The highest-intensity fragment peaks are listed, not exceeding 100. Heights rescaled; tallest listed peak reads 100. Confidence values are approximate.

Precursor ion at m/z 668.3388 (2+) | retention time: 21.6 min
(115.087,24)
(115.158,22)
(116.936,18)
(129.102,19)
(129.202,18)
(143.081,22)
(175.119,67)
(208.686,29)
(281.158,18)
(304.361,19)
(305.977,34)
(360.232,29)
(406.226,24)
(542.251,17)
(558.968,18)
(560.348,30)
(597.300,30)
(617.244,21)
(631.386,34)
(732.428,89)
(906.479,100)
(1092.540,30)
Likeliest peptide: AATGEC(+71.04)TATVGKR (fairly high)
Modifications: propionamide on C6 | Elemental formula: C53H94N18O20S | Monoisotopic mass: 1334.6612 Da | Error: +1.3 ppm | Bond coverage: 8 of 12 | Organism: Homo sapiens | Residues the ladder does not order: G4-E5, T9-V10, G11-K12
Assignments:
  175.119 y1
  360.232 y3
  560.348 y5
  631.386 y6
  732.428 y7
  906.479 y8
  1092.540 y10
  597.300 y11++
  143.081 b2
  115.087 a2

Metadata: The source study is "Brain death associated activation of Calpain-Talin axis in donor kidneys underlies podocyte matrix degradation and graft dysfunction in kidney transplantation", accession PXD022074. organism=Homo sapiens. Experimental condition: run type: fraction series; material: kidney cortex biopsy, pooled; fraction: gel slice 12. The sample was digested using trypsin. Measurements were performed with Q Exactive HF as the instrument.